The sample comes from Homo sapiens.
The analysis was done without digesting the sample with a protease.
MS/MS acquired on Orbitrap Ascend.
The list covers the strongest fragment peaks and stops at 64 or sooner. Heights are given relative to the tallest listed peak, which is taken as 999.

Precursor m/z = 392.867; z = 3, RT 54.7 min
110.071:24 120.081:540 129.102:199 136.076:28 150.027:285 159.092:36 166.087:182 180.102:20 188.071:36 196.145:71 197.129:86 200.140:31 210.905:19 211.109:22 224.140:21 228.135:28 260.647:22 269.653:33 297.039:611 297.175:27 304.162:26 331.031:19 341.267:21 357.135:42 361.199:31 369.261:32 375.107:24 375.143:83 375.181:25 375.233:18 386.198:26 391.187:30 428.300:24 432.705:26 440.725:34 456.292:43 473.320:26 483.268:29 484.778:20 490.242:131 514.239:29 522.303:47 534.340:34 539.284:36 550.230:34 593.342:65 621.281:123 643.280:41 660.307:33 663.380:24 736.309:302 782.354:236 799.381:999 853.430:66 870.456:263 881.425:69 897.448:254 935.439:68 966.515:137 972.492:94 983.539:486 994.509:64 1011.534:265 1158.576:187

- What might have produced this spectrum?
  - QIAKDMERW, 99%

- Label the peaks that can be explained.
  159.092 Imm-W, 224.140 b2-H2O, 269.653 b5-H2O(2+), 361.199 y2, 432.705 y6(2+), 490.242 y3, 539.284 b5-NH3, 621.281 y4, 736.309 y5, 935.439 y7, 972.492 b8
Probable co-eluting peptide: RQDNERVLF, 3+, precursor 392.88. Ions: 166.087 y1, 514.239 b4, 534.340 y4, 643.280 b5, 663.380 y5, 799.381 b6, 1011.534 b8